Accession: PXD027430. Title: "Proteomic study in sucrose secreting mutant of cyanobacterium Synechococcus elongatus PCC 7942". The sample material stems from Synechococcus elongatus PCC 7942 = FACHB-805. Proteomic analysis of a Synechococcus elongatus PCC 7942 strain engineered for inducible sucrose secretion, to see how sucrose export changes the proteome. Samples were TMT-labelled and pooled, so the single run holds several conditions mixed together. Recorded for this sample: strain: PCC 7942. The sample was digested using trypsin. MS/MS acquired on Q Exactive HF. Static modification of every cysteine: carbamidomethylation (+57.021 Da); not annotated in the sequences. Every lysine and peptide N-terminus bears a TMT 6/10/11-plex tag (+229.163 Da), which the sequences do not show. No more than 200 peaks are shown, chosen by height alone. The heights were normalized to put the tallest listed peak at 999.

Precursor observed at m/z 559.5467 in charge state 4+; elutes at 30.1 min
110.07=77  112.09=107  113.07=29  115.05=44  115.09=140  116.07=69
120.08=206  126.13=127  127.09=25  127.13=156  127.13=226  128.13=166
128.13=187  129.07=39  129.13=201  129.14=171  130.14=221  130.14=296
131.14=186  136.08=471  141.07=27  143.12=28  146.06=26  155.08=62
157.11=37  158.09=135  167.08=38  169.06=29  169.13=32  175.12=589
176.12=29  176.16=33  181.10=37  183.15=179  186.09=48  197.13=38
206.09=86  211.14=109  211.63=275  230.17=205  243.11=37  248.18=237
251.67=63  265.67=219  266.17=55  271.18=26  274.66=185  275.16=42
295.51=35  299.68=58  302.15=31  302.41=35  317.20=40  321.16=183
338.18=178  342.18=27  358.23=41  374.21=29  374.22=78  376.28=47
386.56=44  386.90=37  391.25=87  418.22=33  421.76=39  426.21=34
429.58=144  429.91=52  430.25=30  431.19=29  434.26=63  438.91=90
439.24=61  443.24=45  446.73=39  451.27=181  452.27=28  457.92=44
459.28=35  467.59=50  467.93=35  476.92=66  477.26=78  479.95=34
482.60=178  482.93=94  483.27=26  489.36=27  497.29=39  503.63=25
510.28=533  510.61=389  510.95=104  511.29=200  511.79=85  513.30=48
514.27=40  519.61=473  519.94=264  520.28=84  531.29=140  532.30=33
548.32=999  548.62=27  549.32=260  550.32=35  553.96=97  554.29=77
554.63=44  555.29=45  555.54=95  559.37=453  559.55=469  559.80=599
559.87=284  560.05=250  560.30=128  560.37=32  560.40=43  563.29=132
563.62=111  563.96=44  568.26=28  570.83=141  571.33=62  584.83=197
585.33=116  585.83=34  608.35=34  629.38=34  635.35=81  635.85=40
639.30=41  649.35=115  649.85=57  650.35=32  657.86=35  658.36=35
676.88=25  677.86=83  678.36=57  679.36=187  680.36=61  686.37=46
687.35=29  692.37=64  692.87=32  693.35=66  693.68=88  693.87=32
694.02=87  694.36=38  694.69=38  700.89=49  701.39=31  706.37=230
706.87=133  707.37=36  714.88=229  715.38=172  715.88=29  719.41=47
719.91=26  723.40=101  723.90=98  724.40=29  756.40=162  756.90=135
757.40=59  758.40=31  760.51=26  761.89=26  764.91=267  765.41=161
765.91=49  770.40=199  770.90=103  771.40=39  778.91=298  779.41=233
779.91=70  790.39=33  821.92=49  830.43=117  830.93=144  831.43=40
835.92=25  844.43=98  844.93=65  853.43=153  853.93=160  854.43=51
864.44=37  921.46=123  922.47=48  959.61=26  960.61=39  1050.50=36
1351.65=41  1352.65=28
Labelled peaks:
* 175.12 = y1
* 338.18 = y2
* 451.27 = y3
* 548.32 = y4
* 274.66 = y4 2+
* 679.36 = y5
* 864.44 = y7
* 921.46 = y8
* 1050.50 = y9
* 1351.65 = y12
* 853.43 = y15 2+
* 317.20 = b1
* 374.22 = b2
* 265.67 = b3 2+
* 295.51 = b6 3+
* 657.86 = b10 2+
* 438.91 = b10 3+
* 686.37 = b11 2+
* 457.92 = b11 3+
* 714.88 = b12 2+
* 476.92 = b12 3+
* 778.91 = b13 2+
* 519.61 = b13 3+
* 844.43 = b14 2+
* 563.29 = b14 3+
* 157.11 = y1-H2O
* 158.09 = y1-NH3
* 321.16 = y2-NH3
* 531.29 = y4-NH3
* 790.39 = y6-NH3
* 513.30 = b3-NH3
* 434.26 = b6-NH3 2+
* 511.29 = b8-NH3 2+
* 584.83 = b9-NH3 2+
* 649.35 = b10-NH3 2+
* 677.86 = b11-NH3 2+
* 706.37 = b12-NH3 2+
* 770.40 = b13-NH3 2+
* 835.92 = b14-NH3 2+
* 559.55 = parent 4+
* 115.05 = int(GG)
* 127.09 = int(PG-CO)
* 155.08 = int(PG)
* 183.15 = int(PL-CO)
* 186.09 = int(GQ)
* 211.14 = int(PL)
* 243.11 = int(GGQ)
* 302.15 = int(PGF)
* 342.18 = int(MPL)
* 374.21 = int(PLY)
* 431.19 = int(PGFE)
* 112.09 = R-NH3 immonium
* 120.08 = F immonium
* 136.08 = Y immonium
* 230.17 = tag ion
* 126.13 = tag reporter
* 127.13 = tag reporter
* 127.13 = tag reporter
* 128.13 = tag reporter
* 128.13 = tag reporter
* 129.13 = tag reporter
* 129.14 = tag reporter
* 130.14 = tag reporter
* 130.14 = tag reporter
* 131.14 = tag reporter
* 176.12 = y1 isotope
* 266.17 = b3 2+ isotope
* 275.16 = y4 2+ isotope
* 439.24 = b10 3+ isotope
* 452.27 = y3 isotope
* 477.26 = b12 3+ isotope
* 511.79 = b8-NH3 2+ isotope
* 519.94 = b13 3+ isotope
* 520.28 = b13 3+ 2nd isotope
* 532.30 = y4-NH3 isotope
* 549.32 = y4 isotope
* 550.32 = y4 2nd isotope
* 559.80 = parent 4+ isotope
* 560.05 = parent 4+ 2nd isotope
* 560.30 = parent 4+ 3rd isotope
* 563.62 = b14 3+ isotope
* 563.96 = b14 3+ 2nd isotope
* 585.33 = b9-NH3 2+ isotope
* 585.83 = b9-NH3 2+ 2nd isotope
* 649.85 = b10-NH3 2+ isotope
* 650.35 = b10-NH3 2+ 2nd isotope
* 658.36 = b10 2+ isotope
* 678.36 = b11-NH3 2+ isotope
* 680.36 = y5 isotope
* 706.87 = b12-NH3 2+ isotope
* 707.37 = b12-NH3 2+ 2nd isotope
* 715.38 = b12 2+ isotope
* 715.88 = b12 2+ 2nd isotope
* 770.90 = b13-NH3 2+ isotope
* 771.40 = b13-NH3 2+ 2nd isotope
* 779.41 = b13 2+ isotope
* 779.91 = b13 2+ 2nd isotope
* 844.93 = b14 2+ isotope
* 853.93 = y15 2+ isotope
* 854.43 = y15 2+ 2nd isotope
* 922.47 = y8 isotope
* 1352.65 = y12 isotope
Peptide call: SGRPTRPGFEGGQMPLYR
Probability correct: 0.99
Runners-up: none in contention
Mods: only the fixed ones | Error: -0.2 ppm | Organism: Synechococcus elongatus | Observed mass: 2234.158 Da